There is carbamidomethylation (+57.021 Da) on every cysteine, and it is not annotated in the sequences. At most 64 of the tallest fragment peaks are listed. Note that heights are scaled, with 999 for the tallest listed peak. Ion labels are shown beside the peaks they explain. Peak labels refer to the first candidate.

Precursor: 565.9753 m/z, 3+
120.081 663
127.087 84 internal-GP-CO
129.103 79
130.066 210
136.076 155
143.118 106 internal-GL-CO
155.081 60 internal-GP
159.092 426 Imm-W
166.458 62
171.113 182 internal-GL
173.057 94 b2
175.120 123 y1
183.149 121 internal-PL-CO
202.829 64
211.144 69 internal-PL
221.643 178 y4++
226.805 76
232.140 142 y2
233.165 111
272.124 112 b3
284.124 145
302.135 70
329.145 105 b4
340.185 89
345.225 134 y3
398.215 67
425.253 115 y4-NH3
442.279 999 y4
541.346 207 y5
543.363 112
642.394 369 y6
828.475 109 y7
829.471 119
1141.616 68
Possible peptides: {"DGVGLLGGPTWTVPLGR isolated at M+1": "probable, 90%"}
Modified residues: none | Formula: C77H123N21O22 | Calculated monoisotopic mass: 1693.9152 Da | Bonds covered: 10 of 16 | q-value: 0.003 | Protein match: Peroxidase (OLEA9_A000398, A0A8S0QYF1) | Protein positions: 130-146 | Observed mass: 1694.904 Da (M+1 peak) | Stretches of unproven order: D1-G2, L5-T10

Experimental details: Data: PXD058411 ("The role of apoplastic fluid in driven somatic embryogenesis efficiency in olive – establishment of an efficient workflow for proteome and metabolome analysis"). The sample was obtained from Olea europaea subsp. europaea. The study develops a workflow to analyse proteins and metabolites secreted by olive embryogenic cultures into their liquid conditioned medium, to explore factors affecting somatic embryogenesis competence. Secreted proteins were concentrated by lyophilization, precipitated, and identified by LC-MS/MS, while metabolites were profiled by NMR against fresh control medium. Sample details: strain: cultivar Galega vulgar, embryogenic line; material: conditioned culture medium (secretome). Proteins were cut into peptides with trypsin. The instrument used was Orbitrap Exploris 240.